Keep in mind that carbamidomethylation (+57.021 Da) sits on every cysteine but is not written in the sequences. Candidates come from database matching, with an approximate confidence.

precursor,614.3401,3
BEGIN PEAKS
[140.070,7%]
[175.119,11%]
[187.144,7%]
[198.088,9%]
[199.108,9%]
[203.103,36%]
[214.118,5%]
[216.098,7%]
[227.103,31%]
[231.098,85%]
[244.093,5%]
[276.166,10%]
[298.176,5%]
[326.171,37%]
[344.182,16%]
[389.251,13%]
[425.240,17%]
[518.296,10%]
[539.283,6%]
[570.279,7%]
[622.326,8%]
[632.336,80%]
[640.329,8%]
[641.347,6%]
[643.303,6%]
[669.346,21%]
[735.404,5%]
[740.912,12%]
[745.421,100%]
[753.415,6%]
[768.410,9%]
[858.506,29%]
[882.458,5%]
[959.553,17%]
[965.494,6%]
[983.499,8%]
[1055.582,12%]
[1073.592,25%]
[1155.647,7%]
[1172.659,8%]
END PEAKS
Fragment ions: 175.12 = y1 +R, 276.17 = y2 +T, 389.25 = y3 +L, 518.30 = y4 +E, 632.34 = y5 +N, 745.42 = y6 +I, 858.51 = y7 +L, 959.55 = y8 +T, 1073.59 = y9 +N, 1172.66 = y10 +V, 231.10 = b2 +TE, 344.18 = b3 +L, 570.28 = b5 +PE, 669.35 = b6 +V, 768.41 = b7 +V, 882.46 = b8 +N, 983.50 = b9 +T, 1055.58 = y9-H2O, 1155.65 = y10-NH3, 740.91 = y13-NH3(2+), 326.17 = b3-H2O, 965.49 = b9-H2O, 203.10 = a2, 641.35 = a6, 198.09 = internal NT-H2O, 199.11 = internal PE-CO, 214.12 = internal VN, 216.10 = internal NT, 227.10 = internal PE, 244.09 = internal NE, 425.24 = internal PEVV, 539.28 = internal PEVVN, 640.33 = internal PEVVNT
Likeliest peptide: TELPEVVNTLINELTR 0.99
Mods: none
Molecular formula: C80H137N21O28
Calculated mass: 1839.9942 Da
Intensity explained: 94%
Cleavages seen: 13 of 15
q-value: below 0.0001
Source protein: Glycerol-3-phosphate acyltransferase (plsB, Q7MZB7)
Protein positions: 659-674
Taxon: Photorhabdus laumondii
Stretches of unproven order: T1-E2, P4-E5

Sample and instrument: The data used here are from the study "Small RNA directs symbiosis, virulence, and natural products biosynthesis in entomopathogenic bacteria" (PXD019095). In terms of species, the sample is from Photorhabdus laumondii. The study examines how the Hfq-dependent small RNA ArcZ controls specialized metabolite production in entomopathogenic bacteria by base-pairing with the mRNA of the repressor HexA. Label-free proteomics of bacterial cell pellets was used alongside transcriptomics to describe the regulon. Protein digestion was performed with trypsin. Which instrument? Q Exactive.